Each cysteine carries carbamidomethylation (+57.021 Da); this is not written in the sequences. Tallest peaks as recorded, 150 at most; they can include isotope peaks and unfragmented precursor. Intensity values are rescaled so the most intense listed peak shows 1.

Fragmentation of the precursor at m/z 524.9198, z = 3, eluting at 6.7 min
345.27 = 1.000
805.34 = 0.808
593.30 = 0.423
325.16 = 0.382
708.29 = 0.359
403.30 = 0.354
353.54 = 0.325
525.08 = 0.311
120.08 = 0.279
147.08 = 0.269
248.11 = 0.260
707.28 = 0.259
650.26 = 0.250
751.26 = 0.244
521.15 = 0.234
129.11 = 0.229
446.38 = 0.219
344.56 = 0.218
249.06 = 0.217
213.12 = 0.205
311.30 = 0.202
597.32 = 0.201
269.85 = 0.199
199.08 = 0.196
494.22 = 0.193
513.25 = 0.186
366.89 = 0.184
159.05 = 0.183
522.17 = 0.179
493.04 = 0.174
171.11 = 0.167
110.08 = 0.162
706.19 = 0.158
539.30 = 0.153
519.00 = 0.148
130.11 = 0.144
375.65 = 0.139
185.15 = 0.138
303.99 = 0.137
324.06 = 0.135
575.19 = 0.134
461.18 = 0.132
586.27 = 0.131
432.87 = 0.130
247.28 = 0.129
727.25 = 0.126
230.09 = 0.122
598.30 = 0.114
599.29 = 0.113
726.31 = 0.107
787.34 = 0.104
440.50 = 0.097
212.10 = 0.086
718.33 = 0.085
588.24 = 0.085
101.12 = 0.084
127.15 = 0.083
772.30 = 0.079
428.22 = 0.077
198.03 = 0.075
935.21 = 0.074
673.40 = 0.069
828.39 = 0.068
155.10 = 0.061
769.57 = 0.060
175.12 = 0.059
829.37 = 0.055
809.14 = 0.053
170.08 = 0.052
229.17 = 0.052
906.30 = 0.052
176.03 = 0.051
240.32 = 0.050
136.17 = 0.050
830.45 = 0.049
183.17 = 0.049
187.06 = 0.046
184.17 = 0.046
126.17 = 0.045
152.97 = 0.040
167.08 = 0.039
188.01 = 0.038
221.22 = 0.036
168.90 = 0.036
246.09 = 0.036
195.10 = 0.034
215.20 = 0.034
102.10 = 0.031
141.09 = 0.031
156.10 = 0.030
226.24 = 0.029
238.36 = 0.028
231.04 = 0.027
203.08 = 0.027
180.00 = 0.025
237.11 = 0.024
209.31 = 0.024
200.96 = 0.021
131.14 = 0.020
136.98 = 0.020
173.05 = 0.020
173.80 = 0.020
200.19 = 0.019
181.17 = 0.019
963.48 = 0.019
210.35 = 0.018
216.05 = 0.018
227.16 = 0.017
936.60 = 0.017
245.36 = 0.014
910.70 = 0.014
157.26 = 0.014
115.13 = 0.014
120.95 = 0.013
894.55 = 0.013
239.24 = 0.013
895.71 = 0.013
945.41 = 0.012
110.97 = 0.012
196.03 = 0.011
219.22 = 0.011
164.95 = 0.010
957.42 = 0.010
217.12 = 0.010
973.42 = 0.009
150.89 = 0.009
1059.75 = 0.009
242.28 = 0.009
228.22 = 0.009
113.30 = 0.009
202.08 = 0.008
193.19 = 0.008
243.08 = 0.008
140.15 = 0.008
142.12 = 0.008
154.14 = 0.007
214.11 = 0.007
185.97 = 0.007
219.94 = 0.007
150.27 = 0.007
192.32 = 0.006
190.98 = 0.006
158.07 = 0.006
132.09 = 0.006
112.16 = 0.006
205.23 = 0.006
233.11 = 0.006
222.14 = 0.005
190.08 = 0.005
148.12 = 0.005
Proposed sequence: QSWHQTPDFTPTK
Match probability: 99%
Chemical formula: C71H101N19O22
Precursor mass error: +0.5 ppm
Intensity explained: 43%
Backbone bonds with an ion: 9 of 12
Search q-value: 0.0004
Observed mass: 1571.738 Da
Order not shown by the fragments: Q1-W3, Q5-T6
Peak annotations: 345.27 (y3), 805.34 (y7), 593.30 (y5), 708.29 (y6), 403.30 (y7²⁺), 120.08 (imm. F), 147.08 (y1), 248.11 (y2), 650.26 (b5-NH3), 521.15 (b4-H2O), 129.11 (y1-H2O), 446.38 (y4), 199.08 (b2-NH3), 159.05 (imm. W), 110.08 (imm. H), 539.30 (b4), 519.00 (p-H2O³⁺), 375.65 (b6-H2O²⁺), 586.27 (y10²⁺), 230.09 (y2-H2O), 787.34 (y7-H2O), 101.12 (a1), 428.22 (y4-H2O), 198.03 (b2-H2O), 173.05 (y3²⁺)

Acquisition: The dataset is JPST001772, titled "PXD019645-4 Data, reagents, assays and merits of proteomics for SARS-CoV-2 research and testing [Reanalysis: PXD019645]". Proteins were cut into peptides with trypsin. The peptides were measured on Orbitrap Fusion Lumos. Expect fragment mass errors of up to 0.5 m/z.